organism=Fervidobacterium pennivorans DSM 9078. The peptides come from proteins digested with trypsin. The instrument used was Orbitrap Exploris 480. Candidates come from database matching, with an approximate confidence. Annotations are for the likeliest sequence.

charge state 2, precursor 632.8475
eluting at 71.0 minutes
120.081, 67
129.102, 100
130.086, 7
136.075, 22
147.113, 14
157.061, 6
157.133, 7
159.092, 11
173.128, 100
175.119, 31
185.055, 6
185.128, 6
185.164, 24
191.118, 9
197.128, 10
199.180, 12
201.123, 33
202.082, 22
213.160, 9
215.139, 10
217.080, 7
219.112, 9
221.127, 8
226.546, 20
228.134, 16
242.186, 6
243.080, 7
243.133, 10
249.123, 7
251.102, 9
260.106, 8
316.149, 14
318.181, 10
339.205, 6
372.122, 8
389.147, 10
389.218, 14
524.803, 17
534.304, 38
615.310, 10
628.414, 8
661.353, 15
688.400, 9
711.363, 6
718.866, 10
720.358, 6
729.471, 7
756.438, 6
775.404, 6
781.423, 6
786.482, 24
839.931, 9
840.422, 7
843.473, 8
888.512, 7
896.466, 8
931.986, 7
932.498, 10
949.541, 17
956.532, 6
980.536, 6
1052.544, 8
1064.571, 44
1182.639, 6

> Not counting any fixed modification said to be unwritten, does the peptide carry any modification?
Modifications to report: none.

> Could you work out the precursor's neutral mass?
1263.680 Da, which is the difference m/z − 1.00728 multiplied by 2.

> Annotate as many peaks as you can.
175.12 -> y1, 628.41 -> y6, 786.48 -> y8, 949.54 -> y9, 1064.57 -> y10, 201.12 -> b2, 316.15 -> b3, 173.13 -> a2, 136.08 -> imm(Y)

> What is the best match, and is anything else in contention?
#1 TVDYGTALGVLR (prob. 0.99)

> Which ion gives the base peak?
It is a2 at m/z 173.128: the first 2 residues (TV), charge 1+, minus CO.

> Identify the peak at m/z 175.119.
For m/z 175.119, the assignment is y1: the last residue (R), charge 1+.

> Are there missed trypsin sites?
None.

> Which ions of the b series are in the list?
b2 and b3.